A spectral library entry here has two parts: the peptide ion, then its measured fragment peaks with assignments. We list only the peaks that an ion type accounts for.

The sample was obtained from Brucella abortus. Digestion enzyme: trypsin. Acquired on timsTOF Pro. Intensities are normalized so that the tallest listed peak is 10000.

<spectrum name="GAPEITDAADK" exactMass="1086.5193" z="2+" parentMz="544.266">
<mz_values>959.473 862.417 733.375 620.289 404.215 519.249</mz_values>
<intensity_values>10000 4578 2778 1498 870 604</intensity_values>
<ann>"y9" "y8" "y7" "y6" "y4" "y5"</ann>
</spectrum>
Probability correct: 99%

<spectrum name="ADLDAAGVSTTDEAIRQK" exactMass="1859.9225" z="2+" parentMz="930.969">
<mz_values>1860.930 557.253 614.277 1148.579 837.937 415.182 744.423 468.207 859.450 1062.564 486.224 723.884 1061.563 1304.669 315.129 652.840 800.373 431.269 901.435 397.176 714.864</mz_values>
<intensity_values>10000 649 564 502 457 384 269 267 263 263 255 237 227 218 186 172 162 154 111 103 101</intensity_values>
<ann>"parent" "b6" "b7" "y10" "y16 2+" "b4" "y6" "b5-H2O" "y7" "y9 isotope" "b5" "y14 2+" "y9" "y12" "int DAAG" "y12 2+" "b9" "y3" "b10" "b4-H2O" "y14-H2O 2+"</ann>
</spectrum>
Probability correct: 99%